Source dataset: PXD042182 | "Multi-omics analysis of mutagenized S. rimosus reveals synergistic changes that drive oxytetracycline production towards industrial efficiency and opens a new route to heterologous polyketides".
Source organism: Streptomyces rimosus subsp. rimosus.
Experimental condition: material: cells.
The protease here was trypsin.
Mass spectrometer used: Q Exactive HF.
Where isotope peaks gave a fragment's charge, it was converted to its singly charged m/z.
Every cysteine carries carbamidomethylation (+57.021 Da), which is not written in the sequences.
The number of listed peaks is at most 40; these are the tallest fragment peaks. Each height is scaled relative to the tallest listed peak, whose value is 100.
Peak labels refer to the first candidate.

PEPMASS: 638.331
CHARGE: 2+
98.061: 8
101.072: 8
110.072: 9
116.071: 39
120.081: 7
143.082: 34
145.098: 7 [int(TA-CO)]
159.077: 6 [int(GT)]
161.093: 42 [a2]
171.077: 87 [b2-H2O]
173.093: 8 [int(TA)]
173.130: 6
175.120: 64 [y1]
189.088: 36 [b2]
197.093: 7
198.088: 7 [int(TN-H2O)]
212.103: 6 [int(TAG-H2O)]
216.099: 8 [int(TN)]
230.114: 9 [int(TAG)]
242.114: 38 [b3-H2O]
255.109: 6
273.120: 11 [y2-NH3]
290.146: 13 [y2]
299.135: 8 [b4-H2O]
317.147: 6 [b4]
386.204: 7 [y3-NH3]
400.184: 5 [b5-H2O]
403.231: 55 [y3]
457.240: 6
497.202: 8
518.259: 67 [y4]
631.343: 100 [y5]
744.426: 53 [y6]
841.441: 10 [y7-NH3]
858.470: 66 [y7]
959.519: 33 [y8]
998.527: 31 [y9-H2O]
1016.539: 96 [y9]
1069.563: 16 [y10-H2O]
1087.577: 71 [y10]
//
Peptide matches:
  STAGTNLLDIDR, 0.99
Modified residues: none
Bond coverage: 10 of 11
Protein match: Methionine aminopeptidase (map1, A0ABY3YWT7)
Position in protein: 31-42
Observed mass: 1274.647 Da